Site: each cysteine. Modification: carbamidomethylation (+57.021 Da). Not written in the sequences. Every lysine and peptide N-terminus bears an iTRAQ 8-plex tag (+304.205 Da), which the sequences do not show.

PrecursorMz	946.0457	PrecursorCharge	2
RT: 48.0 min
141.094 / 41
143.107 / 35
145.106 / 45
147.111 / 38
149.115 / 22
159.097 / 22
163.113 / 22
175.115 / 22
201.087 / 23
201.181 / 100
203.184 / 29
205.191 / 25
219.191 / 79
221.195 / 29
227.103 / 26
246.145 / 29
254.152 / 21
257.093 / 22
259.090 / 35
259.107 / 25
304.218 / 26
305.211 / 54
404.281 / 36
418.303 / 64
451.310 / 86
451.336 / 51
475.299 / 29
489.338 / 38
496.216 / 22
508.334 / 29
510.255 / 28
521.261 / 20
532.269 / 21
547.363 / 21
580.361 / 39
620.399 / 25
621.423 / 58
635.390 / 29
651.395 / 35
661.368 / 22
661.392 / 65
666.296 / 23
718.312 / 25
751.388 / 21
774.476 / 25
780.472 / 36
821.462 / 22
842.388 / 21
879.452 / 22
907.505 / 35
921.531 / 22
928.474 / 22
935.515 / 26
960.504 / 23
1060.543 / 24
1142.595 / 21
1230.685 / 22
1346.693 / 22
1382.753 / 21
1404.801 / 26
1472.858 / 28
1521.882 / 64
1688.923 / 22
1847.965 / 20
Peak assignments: y_1 +K (451.310) | y_2 +G (508.334) | y_3 +I (621.423) | y_8 (1230.685) | b_1 +L (418.303) | b_2 +A (489.338) | b_4 +GN[+0.9840] (661.392) | b_5 +L (774.476) | b_6 +F (921.531) | tag ion (305.211)
Suggested sequence: LAGN[+0.9840]LFSFDIGK - 98%
Elemental formula: C74[13C]14H139N19[15N]2O24; Monoisotopic mass: 1890.0712 Da; Precursor error: +3.0 ppm; Backbone bonds with an ion: 8 of 11; From protein: Leucine-rich repeat-containing N-terminal plant-type domain-containing protein (Ahy_A03g010485, A0A445DMD2); Protein's organism: Arachis hypogaea; Residues whose order the peaks leave open: G3-N4, S7-D9

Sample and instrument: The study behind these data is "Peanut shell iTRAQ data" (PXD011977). This sample is of Arachis hypogaea origin. The sample: run type: fraction series; material: shell; extract: high-pH reversed-phase peptide fraction; itraq channels: mixed treatment conditions. Proteolysis: trypsin. Spectra were acquired on TripleTOF 5600.